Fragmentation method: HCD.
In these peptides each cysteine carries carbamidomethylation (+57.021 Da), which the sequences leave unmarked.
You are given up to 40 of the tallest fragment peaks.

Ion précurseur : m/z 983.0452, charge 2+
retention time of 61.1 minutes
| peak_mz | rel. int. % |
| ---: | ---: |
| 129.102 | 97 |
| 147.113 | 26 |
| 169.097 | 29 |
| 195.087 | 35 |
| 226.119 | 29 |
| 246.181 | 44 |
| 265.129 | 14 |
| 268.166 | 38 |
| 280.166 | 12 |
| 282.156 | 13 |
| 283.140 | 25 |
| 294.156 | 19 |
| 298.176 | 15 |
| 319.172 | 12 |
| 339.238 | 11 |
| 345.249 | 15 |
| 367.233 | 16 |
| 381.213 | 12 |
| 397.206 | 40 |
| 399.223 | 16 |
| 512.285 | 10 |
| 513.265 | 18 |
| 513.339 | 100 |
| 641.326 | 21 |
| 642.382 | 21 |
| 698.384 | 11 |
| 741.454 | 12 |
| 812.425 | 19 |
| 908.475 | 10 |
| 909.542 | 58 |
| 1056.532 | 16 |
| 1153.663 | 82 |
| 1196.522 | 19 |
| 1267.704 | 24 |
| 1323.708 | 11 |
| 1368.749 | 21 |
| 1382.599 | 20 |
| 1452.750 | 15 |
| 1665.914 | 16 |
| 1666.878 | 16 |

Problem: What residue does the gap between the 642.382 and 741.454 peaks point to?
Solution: The spacing of 99.072 matches valine (V), whose residue mass is 99.068.

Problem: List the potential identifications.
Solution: GNKPSLTNPFPAVEPAVVK
Estimated confidence: very strong

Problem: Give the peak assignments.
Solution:
- 129.102: y1-H2O
- 147.113: y1
- 169.097: internal PA
- 246.181: y2
- 268.166: internal PAV
- 280.166: internal PSL-H2O
- 282.156: b3-H2O
- 283.140: b3-NH3
- 298.176: internal PSL
- 345.249: y3
- 367.233: internal PAVV
- 397.206: internal PAVE
- 399.223: internal PSLT
- 512.285: internal PFPAV
- 513.265: internal PSLTN
- 513.339: y5
- 641.326: internal PFPAVE
- 642.382: y6
- 698.384: b7
- 741.454: y7
- 812.425: b8
- 909.542: y9
- 1153.663: y11
- 1267.704: y12
- 1323.708: b13
- 1368.749: y13
- 1452.750: b14
- 1665.914: y16

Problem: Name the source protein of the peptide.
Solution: Nuclear pore membrane glycoprotein 210 (NUP210, Q8TEM1), residues 725 to 743.